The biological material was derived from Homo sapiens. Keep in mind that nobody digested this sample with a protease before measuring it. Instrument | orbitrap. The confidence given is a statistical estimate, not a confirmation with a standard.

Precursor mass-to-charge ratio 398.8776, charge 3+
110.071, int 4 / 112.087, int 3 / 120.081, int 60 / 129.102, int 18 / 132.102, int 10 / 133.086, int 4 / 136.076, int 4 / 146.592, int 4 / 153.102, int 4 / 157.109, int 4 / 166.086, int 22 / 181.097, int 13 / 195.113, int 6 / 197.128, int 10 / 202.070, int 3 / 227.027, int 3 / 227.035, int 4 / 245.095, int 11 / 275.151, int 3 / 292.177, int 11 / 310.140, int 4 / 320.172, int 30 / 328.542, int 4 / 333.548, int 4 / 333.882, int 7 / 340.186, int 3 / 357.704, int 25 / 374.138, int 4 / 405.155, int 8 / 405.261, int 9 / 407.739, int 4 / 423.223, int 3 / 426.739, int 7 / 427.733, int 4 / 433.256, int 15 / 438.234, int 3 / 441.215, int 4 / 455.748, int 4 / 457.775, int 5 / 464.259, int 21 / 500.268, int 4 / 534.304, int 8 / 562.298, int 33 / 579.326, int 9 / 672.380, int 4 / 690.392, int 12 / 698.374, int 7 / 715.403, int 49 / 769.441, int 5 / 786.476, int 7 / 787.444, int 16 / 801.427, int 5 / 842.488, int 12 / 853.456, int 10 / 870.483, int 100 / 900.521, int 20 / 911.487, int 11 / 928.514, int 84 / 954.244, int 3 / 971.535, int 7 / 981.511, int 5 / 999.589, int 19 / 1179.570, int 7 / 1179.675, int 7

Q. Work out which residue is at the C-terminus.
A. L/I, that is, leucine or isoleucine.

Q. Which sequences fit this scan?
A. RYLEKPM[Oxidation]EI
How sure: secure, 99%
Alternative assignments: none

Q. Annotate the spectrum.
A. y1 +I 132.102, y7(2+) 438.234, b2 +RY 320.172, b3 +L 433.256, b4 +E 562.298, b5 +K 690.392, b6 +P 787.444, y6-64 698.374, b5-18 672.380, b6-18 769.441, b7-64 870.483, a2 292.177, a3 405.261, a4 534.304, imm R-17 112.087, imm Y 136.076

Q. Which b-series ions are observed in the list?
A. b2, b3, b4, b5 and b6.

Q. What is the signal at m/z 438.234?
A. The ion y7(2+) accounts for m/z 438.234: the last 7 residues (LEKPMEI), charge 2+.

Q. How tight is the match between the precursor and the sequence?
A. Compared with the calculated m/z (398.8778), the error amounts to -0.4 ppm.